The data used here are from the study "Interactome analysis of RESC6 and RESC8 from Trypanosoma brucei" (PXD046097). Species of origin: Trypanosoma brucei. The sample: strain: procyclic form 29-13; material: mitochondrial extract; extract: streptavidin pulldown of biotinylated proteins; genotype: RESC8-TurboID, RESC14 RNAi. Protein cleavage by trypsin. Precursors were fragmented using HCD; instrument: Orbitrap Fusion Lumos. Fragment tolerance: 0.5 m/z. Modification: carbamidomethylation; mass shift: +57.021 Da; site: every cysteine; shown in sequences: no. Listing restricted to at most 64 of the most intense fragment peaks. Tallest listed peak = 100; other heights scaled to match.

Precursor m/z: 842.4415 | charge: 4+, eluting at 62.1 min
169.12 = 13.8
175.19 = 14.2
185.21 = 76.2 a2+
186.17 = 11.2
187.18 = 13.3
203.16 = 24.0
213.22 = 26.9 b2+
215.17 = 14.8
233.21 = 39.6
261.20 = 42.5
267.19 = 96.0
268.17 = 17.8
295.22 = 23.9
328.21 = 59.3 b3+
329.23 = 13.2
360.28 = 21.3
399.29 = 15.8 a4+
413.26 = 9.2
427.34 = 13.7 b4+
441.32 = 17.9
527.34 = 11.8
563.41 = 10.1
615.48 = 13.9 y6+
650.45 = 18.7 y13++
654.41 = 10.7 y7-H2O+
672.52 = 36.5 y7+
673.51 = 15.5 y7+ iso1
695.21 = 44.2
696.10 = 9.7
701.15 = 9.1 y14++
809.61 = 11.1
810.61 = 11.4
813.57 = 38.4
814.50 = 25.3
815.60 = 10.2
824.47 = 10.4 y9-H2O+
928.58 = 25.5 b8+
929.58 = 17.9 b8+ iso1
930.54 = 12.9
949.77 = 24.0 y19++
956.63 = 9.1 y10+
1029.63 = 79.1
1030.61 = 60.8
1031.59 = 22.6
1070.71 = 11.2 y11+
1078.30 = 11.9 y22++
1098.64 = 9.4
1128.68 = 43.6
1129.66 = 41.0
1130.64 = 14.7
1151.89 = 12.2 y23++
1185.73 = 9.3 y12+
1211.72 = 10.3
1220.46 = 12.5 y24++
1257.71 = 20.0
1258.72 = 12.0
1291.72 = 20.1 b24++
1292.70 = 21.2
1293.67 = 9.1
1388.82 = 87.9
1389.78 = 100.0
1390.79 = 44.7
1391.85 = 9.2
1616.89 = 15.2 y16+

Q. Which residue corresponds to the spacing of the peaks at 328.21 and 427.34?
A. A gap of 99.13 fits valine (V), residue mass 99.07.

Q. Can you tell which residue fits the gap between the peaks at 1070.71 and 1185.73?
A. The difference is 115.02, which corresponds to aspartate (D), residue mass 115.03.

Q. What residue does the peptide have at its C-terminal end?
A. K, that is, lysine.

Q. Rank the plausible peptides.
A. {"LVDVLLFQHFGAEPAITDTNDNNGIGPAATKK": "99%"}

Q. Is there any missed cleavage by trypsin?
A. Missed after K31; count 1.